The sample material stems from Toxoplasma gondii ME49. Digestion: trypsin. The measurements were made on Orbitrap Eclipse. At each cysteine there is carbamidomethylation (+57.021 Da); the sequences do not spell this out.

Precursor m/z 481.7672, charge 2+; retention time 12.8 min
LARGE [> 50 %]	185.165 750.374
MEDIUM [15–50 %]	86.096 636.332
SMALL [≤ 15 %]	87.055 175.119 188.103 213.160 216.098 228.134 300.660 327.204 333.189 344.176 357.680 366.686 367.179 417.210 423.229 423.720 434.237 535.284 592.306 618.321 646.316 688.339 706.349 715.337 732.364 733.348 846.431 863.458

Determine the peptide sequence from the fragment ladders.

Precursor m/z 481.7672 at 2+ works out to 961.520 Da neutral mass.

In the y series, reading runs from the C-terminus and begins at water plus a proton (19.018):
y1 175.119: +156.101 = R
y3 333.189: +158.070 = possibly A + S, or G + T
y4 434.237: +101.048 = T
y5 535.284: +101.047 = T
y6 636.332: +101.048 = T
y7 750.374: +114.042 = N
y8 863.458: +113.084 = L/I
Taking the last y ion from MH+ leaves 99.07 = V

Reading the b ions from the N-terminus, with a proton (1.007) as the start:
b2 213.160: +212.153 = possibly L/I + V
b3 327.204: +114.044 = N

That gives VLNTTT<158.070>R; these steps do not settle the rest. Leu and Ile weigh the same, so both are written L.

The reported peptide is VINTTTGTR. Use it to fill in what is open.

158.070: GT, 158.069 by calculation
Peptide mass: 961.519 Da (calculated).

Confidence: confident
Annotated peaks: y1+ 175.119, y3+ 333.189, y4+ 434.237, y5+ 535.284, y6+ 636.332, y7+ 750.374, y8+ 863.458, b2+ 213.160, b3+ 327.204, y4-NH3+ 417.210, y6-H2O+ 618.321, y7-H2O+ 732.364, y7-NH3+ 733.348, y7-H2O++ 366.686, y7-NH3++ 367.179, y8-NH3+ 846.431, y8-H2O++ 423.229, y8-NH3++ 423.720, a2+ 185.165, NT-CO internal 188.103, NT internal 216.098, IN internal 228.134, immonium L/I 86.096, immonium N 87.055